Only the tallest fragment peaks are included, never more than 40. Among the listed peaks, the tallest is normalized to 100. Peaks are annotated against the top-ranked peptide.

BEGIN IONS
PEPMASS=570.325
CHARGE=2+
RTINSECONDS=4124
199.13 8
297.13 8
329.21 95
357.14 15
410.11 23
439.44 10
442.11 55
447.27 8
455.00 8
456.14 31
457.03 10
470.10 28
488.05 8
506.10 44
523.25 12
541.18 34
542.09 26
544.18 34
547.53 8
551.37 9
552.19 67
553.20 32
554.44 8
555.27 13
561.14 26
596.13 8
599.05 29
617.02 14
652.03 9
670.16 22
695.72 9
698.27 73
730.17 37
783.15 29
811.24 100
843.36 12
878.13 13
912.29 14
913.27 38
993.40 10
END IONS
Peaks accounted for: y4 442.11 | y5 +V 541.18 | y6 +E 670.16 | y7 +L 783.15 | y8^2 +Q 456.14 | b3 +DIQ 357.14 | b4 +L 470.10 | b5 +E 599.05 | b6 +V 698.27 | b7 +I 811.24 | y8-H2O^2 447.27 | y3 or a3 329.21 | prec-H2O^2 561.14
Possible identities:
* DIQLEVIPGR: secure, 99%
PTMs: none; Share of listed intensity explained: 53%; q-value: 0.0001; Observed mass: 1138.635 Da

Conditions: enzyme=trypsin. Run on Orbitrap Fusion Lumos, fragmented with CID. The fragment scans are low resolution (about ±0.5 m/z).